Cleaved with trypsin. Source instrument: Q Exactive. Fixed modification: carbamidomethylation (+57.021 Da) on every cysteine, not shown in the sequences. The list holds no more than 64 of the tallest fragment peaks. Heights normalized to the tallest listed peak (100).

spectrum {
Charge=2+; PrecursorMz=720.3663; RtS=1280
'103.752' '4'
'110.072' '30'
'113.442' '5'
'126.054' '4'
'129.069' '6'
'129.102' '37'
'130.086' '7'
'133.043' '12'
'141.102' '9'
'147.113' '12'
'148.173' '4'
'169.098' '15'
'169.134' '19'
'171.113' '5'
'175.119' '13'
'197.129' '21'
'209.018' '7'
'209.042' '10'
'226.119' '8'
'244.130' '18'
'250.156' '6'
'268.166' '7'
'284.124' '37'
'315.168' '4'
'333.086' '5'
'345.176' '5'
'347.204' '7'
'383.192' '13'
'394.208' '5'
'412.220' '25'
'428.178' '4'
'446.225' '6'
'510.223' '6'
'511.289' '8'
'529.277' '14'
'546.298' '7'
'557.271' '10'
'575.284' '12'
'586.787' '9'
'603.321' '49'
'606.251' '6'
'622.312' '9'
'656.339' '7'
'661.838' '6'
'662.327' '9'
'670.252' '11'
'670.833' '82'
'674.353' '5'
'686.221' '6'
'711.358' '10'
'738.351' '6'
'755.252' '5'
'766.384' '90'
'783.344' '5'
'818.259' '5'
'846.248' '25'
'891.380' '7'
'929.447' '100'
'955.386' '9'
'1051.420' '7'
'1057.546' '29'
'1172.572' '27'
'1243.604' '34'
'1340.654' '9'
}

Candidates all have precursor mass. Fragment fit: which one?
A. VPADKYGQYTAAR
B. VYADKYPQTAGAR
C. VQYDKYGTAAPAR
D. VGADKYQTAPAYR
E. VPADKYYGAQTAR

Choose E, VPADKYYGAQTAR. Matched b and y ions per candidate: 16 for A, 4 for B, 3 for C, 3 for D and 19 for E.

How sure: 99%
Interpreted peaks: 141.102 = internal-PA-CO | 169.098 = internal-PA | 169.134 = a2 | 175.119 = y1 | 197.129 = b2 | 244.130 = internal-DK | 250.156 = b3-H2O | 268.166 = b3 | 284.124 = internal-PAD | 315.168 = internal-ADK | 347.204 = y3 | 383.192 = b4 | 412.220 = internal-PADK | 511.289 = b5 | 529.277 = y9²⁺ | 546.298 = y5 | 575.284 = internal-PADKY | 586.787 = y10²⁺ | 603.321 = y6 | 622.312 = y11²⁺ | 656.339 = b6-H2O | 662.327 = y12-NH3²⁺ | 670.833 = y12²⁺ | 674.353 = b6 | 711.358 = prec-H2O²⁺ | 738.351 = internal-PADKYY | 766.384 = y7 | 929.447 = y8 | 1057.546 = y9 | 1172.572 = y10 | 1243.604 = y11 | 1340.654 = y12